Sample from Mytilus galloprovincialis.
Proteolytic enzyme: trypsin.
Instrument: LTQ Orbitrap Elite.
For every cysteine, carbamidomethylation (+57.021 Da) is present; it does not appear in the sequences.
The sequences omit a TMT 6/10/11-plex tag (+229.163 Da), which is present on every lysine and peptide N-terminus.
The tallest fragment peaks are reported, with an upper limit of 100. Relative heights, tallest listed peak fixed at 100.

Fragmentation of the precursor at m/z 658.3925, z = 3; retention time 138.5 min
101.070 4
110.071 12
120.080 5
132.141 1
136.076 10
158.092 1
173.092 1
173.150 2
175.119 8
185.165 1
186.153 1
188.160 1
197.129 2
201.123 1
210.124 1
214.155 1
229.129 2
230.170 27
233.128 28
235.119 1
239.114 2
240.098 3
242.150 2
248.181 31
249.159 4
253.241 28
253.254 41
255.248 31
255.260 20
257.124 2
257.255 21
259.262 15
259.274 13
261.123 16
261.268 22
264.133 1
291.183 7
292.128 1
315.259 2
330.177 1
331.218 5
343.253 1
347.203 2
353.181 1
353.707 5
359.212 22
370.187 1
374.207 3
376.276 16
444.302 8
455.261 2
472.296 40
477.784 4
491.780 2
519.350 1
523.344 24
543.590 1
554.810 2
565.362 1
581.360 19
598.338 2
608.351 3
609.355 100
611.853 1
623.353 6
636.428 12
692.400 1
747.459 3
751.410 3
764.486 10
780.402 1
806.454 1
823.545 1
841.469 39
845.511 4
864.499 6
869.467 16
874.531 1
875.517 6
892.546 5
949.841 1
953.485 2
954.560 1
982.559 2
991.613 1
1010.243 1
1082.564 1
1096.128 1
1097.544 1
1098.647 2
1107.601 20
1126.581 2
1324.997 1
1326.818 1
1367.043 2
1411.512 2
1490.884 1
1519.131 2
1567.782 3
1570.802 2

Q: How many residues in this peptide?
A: It contains 12 residues.

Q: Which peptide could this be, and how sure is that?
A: {"ELHPYIVQQLFK": "99%"}

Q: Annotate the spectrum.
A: {"609.355": "b3", "472.296": "b2", "233.128": "int. PY-28", "230.170": "tag ion", "523.344": "y2", "359.212": "b1", "581.360": "a3", "869.467": "b5", "376.276": "y1", "261.123": "int. PY", "636.428": "y3", "110.071": "imm H", "764.486": "y4", "136.076": "imm Y", "444.302": "a2", "875.517": "y5-17", "120.080": "imm F", "892.546": "y5", "353.707": "b4^2", "331.218": "a1", "101.070": "imm Q", "747.459": "y4-17", "374.207": "int. PYI", "257.124": "int. QQ", "982.559": "b6", "491.780": "b6^2", "229.129": "int. QQ-28", "242.150": "int. QL", "954.560": "a6", "214.155": "int. QL-28", "991.613": "y6", "235.119": "int. HP"}

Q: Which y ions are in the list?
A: y1, y2, y3, y4, y5 and y6.